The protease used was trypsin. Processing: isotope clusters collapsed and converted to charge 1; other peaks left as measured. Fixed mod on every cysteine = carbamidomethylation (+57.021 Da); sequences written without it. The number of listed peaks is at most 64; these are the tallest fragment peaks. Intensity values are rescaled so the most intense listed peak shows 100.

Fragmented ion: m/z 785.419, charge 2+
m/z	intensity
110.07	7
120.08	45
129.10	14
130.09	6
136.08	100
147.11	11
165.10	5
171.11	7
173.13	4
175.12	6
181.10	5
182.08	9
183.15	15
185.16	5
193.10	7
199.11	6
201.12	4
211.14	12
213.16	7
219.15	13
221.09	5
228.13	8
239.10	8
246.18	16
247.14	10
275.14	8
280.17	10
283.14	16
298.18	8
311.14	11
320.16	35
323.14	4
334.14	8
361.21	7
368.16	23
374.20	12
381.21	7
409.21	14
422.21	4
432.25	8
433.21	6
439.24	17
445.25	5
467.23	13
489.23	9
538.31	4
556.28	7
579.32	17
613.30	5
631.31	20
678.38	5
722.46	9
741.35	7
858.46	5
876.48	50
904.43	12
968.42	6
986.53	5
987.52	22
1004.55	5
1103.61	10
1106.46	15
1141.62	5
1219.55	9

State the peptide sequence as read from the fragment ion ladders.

The 2+ precursor ion, m/z 785.419, has neutral mass 1568.823 Da.

Series: y; read from: C-terminus; start: water plus a proton (19.018):
y1 147.11: +128.09 = K
y2 246.18: +99.07 = V
y3 361.21: +115.03 = D
y4 432.25: +71.04 = A
y5 579.32: +147.07 = F
y6 678.38: +99.06 = V
y8 876.48: +198.10 = maybe P + T; order not shown
y9 1004.55: +128.07 = Q
y10 1103.61: +99.06 = V
How far from the last y ion to MH+? 466.22 = a stretch of undetermined residues

b ladder as read from the N-terminus, with a proton (1.007) as the base:
b ion 320.16: +319.15 = maybe R + Y; order not shown
b ion 467.23: +147.07 = F

Reading, N- to C-terminus: [319.15 Da]FVQ[198.10 Da]VFADVK (unresolved stretches are given as masses).

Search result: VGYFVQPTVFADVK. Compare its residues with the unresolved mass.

Gap 319.15 -> VGY (319.153)
Gap 198.10 -> PT (198.100)
The whole peptide comes to 1568.824 Da, against 1568.823 measured.

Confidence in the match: 99%
Marked peaks:
147.11 → y1
246.18 → y2
361.21 → y3
432.25 → y4
579.32 → y5
678.38 → y6
876.48 → y8
1004.55 → y9
1103.61 → y10
320.16 → b3
467.23 → b4
130.09 → y1-NH3
381.21 → y7-H2O²⁺
986.53 → y9-H2O
987.52 → y9-NH3
129.10 → a2
439.24 → a4
171.11 → int(PT-CO)
173.13 → int(TV-CO)
181.10 → int(PT-H2O)
193.10 → int(GY-CO)
199.11 → int(PT)
201.12 → int(TV)
219.15 → int(FV-CO)
221.09 → int(GY)
228.13 → int(VQ)
247.14 → int(FV)
280.17 → int(PTV-H2O)
283.14 → int(YF-CO)
298.18 → int(PTV)
311.14 → int(YF)
334.14 → int(FAD)
368.16 → int(GYF)
433.21 → int(VFAD)
445.25 → int(PTVF)
631.31 → int(PTVFAD)
120.08 → Imm-F
136.08 → Imm-Y